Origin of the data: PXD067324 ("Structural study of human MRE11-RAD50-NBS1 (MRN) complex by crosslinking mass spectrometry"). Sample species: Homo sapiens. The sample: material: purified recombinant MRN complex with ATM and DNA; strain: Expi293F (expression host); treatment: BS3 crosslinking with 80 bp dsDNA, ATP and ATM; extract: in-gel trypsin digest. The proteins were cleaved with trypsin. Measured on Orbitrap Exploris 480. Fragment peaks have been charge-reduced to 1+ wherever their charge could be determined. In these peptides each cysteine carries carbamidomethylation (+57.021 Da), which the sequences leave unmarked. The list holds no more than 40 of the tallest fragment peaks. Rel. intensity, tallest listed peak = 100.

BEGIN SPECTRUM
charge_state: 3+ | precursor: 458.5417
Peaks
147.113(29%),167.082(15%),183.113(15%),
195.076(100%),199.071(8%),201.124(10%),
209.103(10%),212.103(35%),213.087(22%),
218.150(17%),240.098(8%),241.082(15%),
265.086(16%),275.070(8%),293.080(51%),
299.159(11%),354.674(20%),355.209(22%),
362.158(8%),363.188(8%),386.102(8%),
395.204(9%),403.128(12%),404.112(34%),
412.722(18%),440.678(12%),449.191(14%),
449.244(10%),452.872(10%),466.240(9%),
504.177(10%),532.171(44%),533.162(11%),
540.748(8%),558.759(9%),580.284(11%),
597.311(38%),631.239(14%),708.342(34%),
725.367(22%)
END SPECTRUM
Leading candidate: QEM(diox)EVQNQHAK 90%
Modified residues: dioxidation on M3 | Molecular formula: C54H88N18O22S | Matched intensity: 62% | Bonds covered: 7 of 10 | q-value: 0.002 | Source protein: Nibrin (NBN, O60934) | Protein's organism: Homo sapiens | Observed mass: 1372.603 Da
Peak labels:
147.11,y1
218.15,y2
355.21,y3
597.31,y5
299.16,y5 2+
725.37,y6
363.19,y6 2+
412.72,y7 2+
558.76,y9 2+
201.12,y2-NH3
466.24,y4-NH3
580.28,y5-NH3
708.34,y6-NH3
354.67,y6-NH3 2+
240.10,b2-H2O
241.08,b2-NH3
403.13,b3-H2O
404.11,b3-NH3
532.17,b4-H2O
631.24,b5-H2O
209.10,int. HA
265.09,int. EM(diox)-CO
275.07,int. EM(diox)-H2O
293.08,int. EM(diox)